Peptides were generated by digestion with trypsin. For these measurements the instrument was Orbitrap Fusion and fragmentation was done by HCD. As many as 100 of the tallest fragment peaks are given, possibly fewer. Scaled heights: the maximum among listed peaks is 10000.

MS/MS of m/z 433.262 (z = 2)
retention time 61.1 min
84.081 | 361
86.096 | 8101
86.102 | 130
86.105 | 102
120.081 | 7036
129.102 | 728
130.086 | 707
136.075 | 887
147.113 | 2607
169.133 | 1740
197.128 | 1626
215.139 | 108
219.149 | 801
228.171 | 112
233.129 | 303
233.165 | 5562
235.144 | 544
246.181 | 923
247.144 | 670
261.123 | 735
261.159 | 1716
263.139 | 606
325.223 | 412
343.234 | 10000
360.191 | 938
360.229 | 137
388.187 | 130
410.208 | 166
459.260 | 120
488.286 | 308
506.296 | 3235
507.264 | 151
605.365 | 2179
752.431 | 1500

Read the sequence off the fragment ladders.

The precursor ion at m/z 433.262 carries charge 2+, so its neutral mass is 864.509 Da.

Stepping through the y ions from the C-terminus, beginning from water plus a proton (19.018):
y1 147.113: +128.095 = K
y2 246.181: +99.068 = V
y3 343.234: +97.053 = P
y4 506.296: +163.062 = Y
y5 605.365: +99.069 = V
y6 752.431: +147.066 = F
From the last y ion to the whole peptide (MH+): 113.09 = L/I

Reading from the N-terminal end, the b series starts at a proton (1.007):
b2 261.159: +260.152 = maybe F + L/I; order not shown
b3 360.229: +99.070 = V

Sequence matched: LFVYPVK (theoretical mass 864.511 Da). The mass differences alone cannot distinguish L from I.

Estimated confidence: firm
Peak identities: 147.113 y1, 246.181 y2, 343.234 y3, 506.296 y4, 605.365 y5, 752.431 y6, 261.159 b2, 360.229 b3, 129.102 y1-18, 130.086 y1-17, 228.171 y2-18, 325.223 y3-18, 488.286 y4-18, 233.165 a2, 169.133 int(PV-28), 197.128 int(PV), 219.149 int(FV-28), 233.129 int(YP-28), 235.144 int(VY-28), 247.144 int(FV), 261.123 int(YP), 263.139 int(VY), 360.191 int(VYP), 410.208 int(FVY), 459.260 int(VYPV), 84.081 imm(K-17), 86.096 imm(L/I), 120.081 imm(F), 136.075 imm(Y)